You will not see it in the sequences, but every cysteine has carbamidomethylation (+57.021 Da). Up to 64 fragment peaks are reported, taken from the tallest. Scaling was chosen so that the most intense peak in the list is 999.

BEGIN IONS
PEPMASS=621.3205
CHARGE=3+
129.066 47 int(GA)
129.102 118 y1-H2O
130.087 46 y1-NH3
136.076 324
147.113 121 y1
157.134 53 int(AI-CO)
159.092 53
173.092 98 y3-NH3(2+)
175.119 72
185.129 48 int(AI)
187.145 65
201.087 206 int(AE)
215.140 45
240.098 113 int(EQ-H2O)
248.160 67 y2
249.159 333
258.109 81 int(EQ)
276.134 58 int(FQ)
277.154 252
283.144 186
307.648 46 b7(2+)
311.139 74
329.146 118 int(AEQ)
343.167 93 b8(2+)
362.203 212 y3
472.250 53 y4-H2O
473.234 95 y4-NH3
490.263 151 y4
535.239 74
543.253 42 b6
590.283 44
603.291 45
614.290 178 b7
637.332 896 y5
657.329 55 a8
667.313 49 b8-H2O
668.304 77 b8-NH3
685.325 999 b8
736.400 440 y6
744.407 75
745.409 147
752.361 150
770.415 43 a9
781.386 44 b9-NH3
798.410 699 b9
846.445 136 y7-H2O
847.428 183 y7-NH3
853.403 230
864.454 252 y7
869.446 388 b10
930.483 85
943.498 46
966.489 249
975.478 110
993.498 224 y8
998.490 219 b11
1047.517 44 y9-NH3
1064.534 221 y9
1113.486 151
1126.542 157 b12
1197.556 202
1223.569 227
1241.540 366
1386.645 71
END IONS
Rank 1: KADGNGAAIAEQVFQNTK
Probability: 99%
Error: +3.6 ppm | Matched intensity: 66% | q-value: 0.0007 | Protein match: Guanosine deaminase (GSDA, Q94BU8) | Protein positions: 162-179 | Neutral mass: 1860.940 Da | Order not shown by the fragments: K1-G6

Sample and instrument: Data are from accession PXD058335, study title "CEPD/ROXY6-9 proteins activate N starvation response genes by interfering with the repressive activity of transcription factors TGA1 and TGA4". The biological source of the sample is Arabidopsis thaliana. Roots labeled with 150 µM biotin for 1 h; streptavidin bead enrichment of biotinylated proteins, SDS-PAGE in-gel trypsin digest, C18 StageTip cleanup; nanoLC-MS/MS on Q Exactive HF, DDA top10 HCD. Peptides were generated by digestion with trypsin. Spectra were acquired on Q Exactive HF. The peak lists were processed by MaxQuant, which moves fragments of known charge to their 1+ m/z.